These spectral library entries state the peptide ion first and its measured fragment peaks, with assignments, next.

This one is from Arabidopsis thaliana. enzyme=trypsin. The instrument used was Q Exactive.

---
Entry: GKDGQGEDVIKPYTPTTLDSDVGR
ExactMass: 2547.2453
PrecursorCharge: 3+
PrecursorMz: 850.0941
peaks:
  301.193: 8
  331.220: 10
  457.255: 4
  490.261: 3
  530.771: 9  # y10(2+)
  533.275: 8  # y5
  572.289: 4  # y11-H2O(2+)
  581.294: 6  # y11(2+)
  611.803: 4
  627.298: 2
  643.297: 5
  648.300: 4  # y6
  663.382: 3
  672.291: 4  # b7
  678.836: 2
  683.264: 3
  699.318: 3
  711.349: 10  # y13(2+)
  721.405: 2
  730.343: 3
  735.861: 5  # b14-H2O(2+)
  744.881: 4  # b14(2+)
  761.392: 8  # y7
  766.372: 2
  775.401: 13  # y14(2+)
  787.320: 7  # b8
  831.407: 3
  835.401: 4  # b16-NH3(2+)
  841.421: 3
  844.085: 15  # parent-H2O(3+)
  855.432: 2
  862.430: 15  # y8
  863.935: 8
  869.380: 2  # b9-NH3
  886.390: 12  # b9
  902.471: 3
  963.472: 12  # y9
  971.480: 5  # a10
  981.465: 7  # b10-H2O
  990.469: 3
  999.476: 34  # b10
  1026.472: 3
  1032.016: 6  # y19(2+)
  1042.519: 3  # y10-H2O
  1060.532: 88  # y10
  1077.471: 4
  1091.514: 4
  1115.555: 9  # y21-H2O(2+)
  1117.558: 6
  1124.560: 14  # y21(2+)
  1127.571: 19  # b11
  1161.577: 21  # y11
  1182.073: 18  # y22(2+)
  1308.580: 17
  1324.637: 14  # y12
  1356.661: 8
  1421.699: 100  # y13
  1488.721: 11  # b14
Assignment confidence: confident, 99%

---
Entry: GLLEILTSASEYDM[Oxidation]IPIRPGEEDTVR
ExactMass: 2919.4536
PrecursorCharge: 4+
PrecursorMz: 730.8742
peaks:
  413.242: 9  # b4
  498.326: 3
  526.330: 5  # b5
  634.837: 100  # y11(2+)
  691.379: 14  # y12(2+)
  713.422: 3
  726.374: 3  # parent-H2O(4+)
  732.896: 9  # y13-CH4SO(2+)
  764.898: 29  # y13(2+)
  790.415: 16  # y14-CH4SO(2+)
  822.409: 33  # y14(2+)
  855.368: 5
  871.944: 20  # y15-CH4SO(2+)
  902.427: 11  # y8
  903.942: 51  # y15(2+)
  906.480: 4
  936.462: 5  # y16-CH4SO(2+)
  959.457: 4  # y16-H2O(2+)
  968.462: 22  # y16(2+)
  979.979: 21  # y17-CH4SO(2+)
  1011.983: 45  # y17(2+)
  1015.500: 4  # y18-CH4SO(2+)
  1047.502: 5  # y18(2+)
  1047.996: 9  # y18(2+) M+1
  1059.022: 16  # y19-CH4SO(2+)
  1082.511: 4  # y19-NH3(2+)
  1091.012: 29  # y19(2+)
  1110.039: 13
  1141.534: 19  # y20(2+)
  1198.082: 8  # y21(2+)
Assignment confidence: confident, 99%

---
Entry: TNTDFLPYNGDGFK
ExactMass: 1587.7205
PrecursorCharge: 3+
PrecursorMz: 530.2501
peaks:
  351.206: 18  # y3
  364.151: 8  # int TDF
  372.230: 13
  375.167: 6  # int PYN
  414.151: 11
  432.176: 24  # b4
  440.698: 3  # y8-NH3(2+)
  449.210: 30  # y8(2+)
  466.234: 6  # y4
  478.185: 4
  484.179: 4
  500.256: 3
  519.295: 5
  523.255: 21  # y5
  534.225: 8
  544.212: 6
  547.216: 10  # int PYNGD
  551.246: 8  # a5
  561.229: 17  # b5-H2O
  579.241: 19  # b5
  602.255: 4
  620.272: 11  # y6-NH3
  637.303: 57  # y6
  648.264: 4
  657.290: 5
  674.311: 12  # b6-H2O
  675.304: 5  # b6-NH3
  692.330: 9  # b6
  693.886: 32
  723.315: 5
  783.336: 7  # y7-NH3
  800.363: 62  # y7
  868.470: 9
  879.397: 12  # y8-H2O
  880.382: 6  # y8-NH3
  897.413: 100  # y8
  987.547: 11
  1015.541: 18
Assignment confidence: confident, 99%